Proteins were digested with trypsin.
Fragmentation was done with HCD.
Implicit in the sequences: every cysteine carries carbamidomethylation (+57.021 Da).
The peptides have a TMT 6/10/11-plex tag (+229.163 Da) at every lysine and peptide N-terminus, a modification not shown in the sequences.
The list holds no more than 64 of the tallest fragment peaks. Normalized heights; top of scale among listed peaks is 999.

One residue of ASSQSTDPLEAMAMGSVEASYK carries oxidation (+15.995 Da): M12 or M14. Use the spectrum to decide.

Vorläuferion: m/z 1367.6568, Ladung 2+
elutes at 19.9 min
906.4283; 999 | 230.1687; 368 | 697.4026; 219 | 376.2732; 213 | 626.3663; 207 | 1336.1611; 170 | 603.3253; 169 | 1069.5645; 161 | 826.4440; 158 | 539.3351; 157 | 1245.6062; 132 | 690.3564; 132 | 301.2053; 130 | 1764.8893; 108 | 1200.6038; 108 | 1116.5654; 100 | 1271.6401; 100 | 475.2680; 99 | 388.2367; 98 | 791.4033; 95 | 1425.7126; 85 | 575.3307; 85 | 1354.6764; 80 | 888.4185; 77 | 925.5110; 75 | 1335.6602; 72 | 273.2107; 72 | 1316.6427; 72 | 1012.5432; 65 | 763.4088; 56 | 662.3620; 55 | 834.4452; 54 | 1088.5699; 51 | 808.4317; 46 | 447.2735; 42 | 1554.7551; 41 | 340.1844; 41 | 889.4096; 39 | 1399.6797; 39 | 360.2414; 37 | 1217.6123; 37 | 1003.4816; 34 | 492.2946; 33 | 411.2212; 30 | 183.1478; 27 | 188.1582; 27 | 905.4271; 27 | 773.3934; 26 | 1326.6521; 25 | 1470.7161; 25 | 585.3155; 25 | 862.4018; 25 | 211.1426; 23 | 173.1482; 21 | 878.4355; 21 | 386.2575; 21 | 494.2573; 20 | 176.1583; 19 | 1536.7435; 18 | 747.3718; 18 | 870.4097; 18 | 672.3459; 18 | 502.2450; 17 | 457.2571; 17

Supporting ion data: y9 at 1200.6038 and y10 at 1271.6401. Fit: M12, not M14. The modification lies on M12, hence ASSQSTDPLEAM[Oxidation]AMGSVEASYK.

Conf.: almost certain, 99%
Fragment matches:
* 906.4283 = b7
* 230.1687 = whole tag
* 697.4026 = y4
* 376.2732 = y1
* 626.3663 = y3
* 1336.1611 = precursor-CH4SO 2+ isotope
* 603.3253 = b4
* 1069.5645 = y8
* 826.4440 = y5
* 539.3351 = y2
* 1245.6062 = b10
* 690.3564 = b5
* 301.2053 = b1
* 1764.8893 = y15-CH4SO
* 1200.6038 = y9
* 1116.5654 = b9
* 1271.6401 = y10
* 475.2680 = b3
* 388.2367 = b2
* 791.4033 = b6
* 1425.7126 = y12-CH4SO
* 575.3307 = a4
* 1354.6764 = y11-CH4SO
* 888.4185 = b7-H2O
* 925.5110 = y6
* 1335.6602 = precursor-CH4SO 2+
* 273.2107 = a1
* 1316.6427 = b11
* 1012.5432 = y7
* 763.4088 = a6
* 662.3620 = a5
* 1088.5699 = a9
* 808.4317 = y5-H2O
* 447.2735 = a3
* 1554.7551 = y13-CH4SO
* 340.1844 = int PLE
* 889.4096 = b7-NH3
* 1399.6797 = b12-CH4SO
* 360.2414 = a2
* 1217.6123 = a10
* 1003.4816 = b8
* 411.2212 = int PLEA
* 183.1478 = int PL-CO
* 773.3934 = b6-H2O
* 1470.7161 = b13-CH4SO
* 585.3155 = b4-H2O
* 211.1426 = int PL
* 878.4355 = a7
* 672.3459 = b5-H2O
* 457.2571 = b3-H2O